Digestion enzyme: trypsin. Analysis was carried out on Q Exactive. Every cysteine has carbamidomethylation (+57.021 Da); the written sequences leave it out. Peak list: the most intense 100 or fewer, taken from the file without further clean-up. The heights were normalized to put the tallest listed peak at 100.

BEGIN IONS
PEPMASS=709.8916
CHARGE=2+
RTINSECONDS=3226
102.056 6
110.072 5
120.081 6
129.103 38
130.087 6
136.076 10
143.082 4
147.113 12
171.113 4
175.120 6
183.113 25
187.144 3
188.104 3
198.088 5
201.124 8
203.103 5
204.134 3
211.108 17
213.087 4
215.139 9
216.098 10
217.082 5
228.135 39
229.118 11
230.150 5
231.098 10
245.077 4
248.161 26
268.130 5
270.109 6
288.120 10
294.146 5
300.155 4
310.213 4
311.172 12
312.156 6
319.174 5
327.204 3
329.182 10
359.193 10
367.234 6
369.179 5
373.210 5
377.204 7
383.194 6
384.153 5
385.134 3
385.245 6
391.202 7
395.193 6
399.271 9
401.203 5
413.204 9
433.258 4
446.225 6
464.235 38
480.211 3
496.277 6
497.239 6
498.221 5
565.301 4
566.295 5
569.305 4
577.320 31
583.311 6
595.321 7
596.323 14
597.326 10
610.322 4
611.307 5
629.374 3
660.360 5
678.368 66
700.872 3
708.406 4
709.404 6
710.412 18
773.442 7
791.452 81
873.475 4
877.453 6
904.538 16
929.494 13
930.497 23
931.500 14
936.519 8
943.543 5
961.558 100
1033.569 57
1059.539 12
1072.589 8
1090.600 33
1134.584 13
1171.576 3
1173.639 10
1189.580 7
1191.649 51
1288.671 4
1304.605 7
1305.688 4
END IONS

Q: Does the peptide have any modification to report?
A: Modifications to report: none.

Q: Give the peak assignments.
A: 147.113 (y1 +K) | 248.161 (y2 +T) | 377.204 (y3 +E) | 464.235 (y4 +S) | 577.320 (y5 +L) | 678.368 (y6 +T) | 791.452 (y7 +L) | 904.538 (y8 +I) | 961.558 (y9 +G) | 1090.600 (y10 +E) | 1191.649 (y11 +T) | 596.323 (y11^2) | 1305.688 (y12 +N) | 228.135 (b2 +LN) | 329.182 (b3 +T) | 129.103 (y1-H2O) | 130.087 (y1-NH3) | 230.150 (y2-H2O) | 359.193 (y3-H2O) | 446.225 (y4-H2O) | 660.360 (y6-H2O) | 773.442 (y7-H2O) | 943.543 (y9-H2O) | 1072.589 (y10-H2O) | 1173.639 (y11-H2O) | 1288.671 (y12-NH3) | 211.108 (b2-NH3) | 311.172 (b3-H2O) | 312.156 (b3-NH3) | 497.239 (b5-H2O) | 498.221 (b5-NH3) | 610.322 (b6-H2O) | 611.307 (b6-NH3) | 171.113 (internal-GI) | 183.113 (internal-LS-H2O) | 187.144 (internal-LT-CO) | 188.104 (internal-NT-CO) | 198.088 (internal-NT-H2O) | 201.124 (internal-LS) | 203.103 (internal-TE-CO) | 213.087 (internal-TE-H2O) | 215.139 (internal-LT) | 216.098 (internal-NT) | 217.082 (internal-SE) | 231.098 (internal-TE) | 270.109 (internal-TEG-H2O) | 288.120 (internal-TEG) | 300.155 (internal-EGI) | 385.245 (internal-GILT) | 401.203 (internal-TEGI) | 102.056 (immonium E)

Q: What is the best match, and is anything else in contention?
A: LNTEGILTLSETK (almost certain, 99%)

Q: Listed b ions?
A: b2 and b3.

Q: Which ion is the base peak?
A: At m/z 961.558 the ion is y9, which denotes the last 9 residues (GILTLSETK), charge 1+.

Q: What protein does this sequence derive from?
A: Alpha-2-macroglobulin family protein (FUT82_11805, A0AAE6IUK4, Treponema phagedenis), residues 1277 to 1289; the same sequence is also encoded elsewhere (other genes: 1).